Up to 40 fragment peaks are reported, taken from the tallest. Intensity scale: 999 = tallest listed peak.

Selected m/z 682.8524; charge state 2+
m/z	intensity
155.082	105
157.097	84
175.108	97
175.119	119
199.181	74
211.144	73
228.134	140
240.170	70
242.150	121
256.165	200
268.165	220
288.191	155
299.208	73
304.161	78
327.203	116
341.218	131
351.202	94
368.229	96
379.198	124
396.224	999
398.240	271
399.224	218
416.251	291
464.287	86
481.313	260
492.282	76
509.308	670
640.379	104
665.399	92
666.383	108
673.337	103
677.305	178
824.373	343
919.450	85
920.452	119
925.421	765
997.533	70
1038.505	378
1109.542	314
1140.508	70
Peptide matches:
- VGVALTFNC[Carbamidomethyl]VER, almost certain
Modified residues: carbamidomethylation on C9
Precursor error: -1.2 ppm
Share of listed intensity explained: 38%
Backbone bonds with an ion: 8 of 11
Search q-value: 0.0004
Source protein: Cartilage intermediate layer protein 1 (CILP, O75339)
Residues: 1111-1122
Fragment ions: {"y1": 175.119, "y2": 304.161, "y5": 677.305, "y6": 824.373, "y7": 925.421, "y8": 1038.505, "y9": 1109.542, "b2": 157.097, "b3": 256.165, "b4": 327.203, "a4": 299.208, "int GVA": 228.134, "int GVAL": 341.218}

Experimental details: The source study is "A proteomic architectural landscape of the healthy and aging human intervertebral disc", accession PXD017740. The sample material stems from Homo sapiens. Recorded for this sample: material: intervertebral disc; extract: 4M guanidine hydrochloride extract, tryptic peptides; fraction: high pH reversed-phase fraction 2. Proteins were cut into peptides with trypsin. Mass spectrometer: Orbitrap Fusion Lumos. Fragmentation method: HCD.